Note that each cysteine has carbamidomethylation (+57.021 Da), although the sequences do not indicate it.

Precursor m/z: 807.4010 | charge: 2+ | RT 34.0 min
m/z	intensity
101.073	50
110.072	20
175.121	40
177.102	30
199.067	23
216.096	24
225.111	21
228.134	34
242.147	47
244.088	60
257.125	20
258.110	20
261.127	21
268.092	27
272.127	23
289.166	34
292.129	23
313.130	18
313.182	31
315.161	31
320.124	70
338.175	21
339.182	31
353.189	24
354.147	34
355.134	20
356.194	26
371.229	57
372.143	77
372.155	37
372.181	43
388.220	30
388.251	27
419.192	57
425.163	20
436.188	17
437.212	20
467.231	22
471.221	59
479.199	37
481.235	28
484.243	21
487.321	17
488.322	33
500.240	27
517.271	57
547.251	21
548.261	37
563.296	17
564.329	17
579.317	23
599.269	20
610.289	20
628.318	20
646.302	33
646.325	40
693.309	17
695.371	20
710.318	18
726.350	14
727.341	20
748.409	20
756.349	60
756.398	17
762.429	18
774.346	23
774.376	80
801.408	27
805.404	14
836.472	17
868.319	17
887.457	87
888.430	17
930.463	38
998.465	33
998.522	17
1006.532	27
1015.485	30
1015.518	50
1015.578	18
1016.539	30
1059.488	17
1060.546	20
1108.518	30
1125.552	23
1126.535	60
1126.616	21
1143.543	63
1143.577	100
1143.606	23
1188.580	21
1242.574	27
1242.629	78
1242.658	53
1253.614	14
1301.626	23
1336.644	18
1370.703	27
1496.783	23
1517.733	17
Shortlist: {"NEQVQQLQEEVNR": "99%"}
Modifications: none
Elemental formula: C65H108N22O26
Precursor error: +4.3 ppm
Matched intensity: 34%
Bonds covered: 10 of 12
Species: Mus musculus
Observed mass: 1612.787 Da
Stretches of unproven order: N1-E2, E10-V11
Ion assignments:
175.121: y_1+
289.166: y_2+
517.271: y_4+
646.325: y_5+
774.376: y_6+
887.457: y_7+
1015.518: y_8+
1143.577: y_9+
1242.658: y_10+
1370.703: y_11+
244.088: b_2+
372.155: b_3+
471.221: b_4+
599.269: b_5+
727.341: b_6+
500.240: y_4-NH3+
756.349: y_6-H2O+
1125.552: y_9-H2O+
1126.535: y_9-NH3+
563.296: y_9-H2O++
354.147: b_3-H2O+
710.318: b_6-NH3+
216.096: a_2+
356.194: internal-QVQ

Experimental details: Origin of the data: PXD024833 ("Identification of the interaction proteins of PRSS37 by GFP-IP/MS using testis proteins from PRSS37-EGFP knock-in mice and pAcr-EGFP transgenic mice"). The sample under study is from Mus musculus. The study seeks interaction partners of the testis serine protease PRSS37. GFP immunoprecipitations from testis lysates of PRSS37-EGFP knock-in heterozygous mice (three) were compared with those from pAcr-EGFP transgenic mice (three), which served as negative controls for nonspecific binding to anti-GFP beads. Proteins were proteolysed with trypsin. MS used: TripleTOF 5600.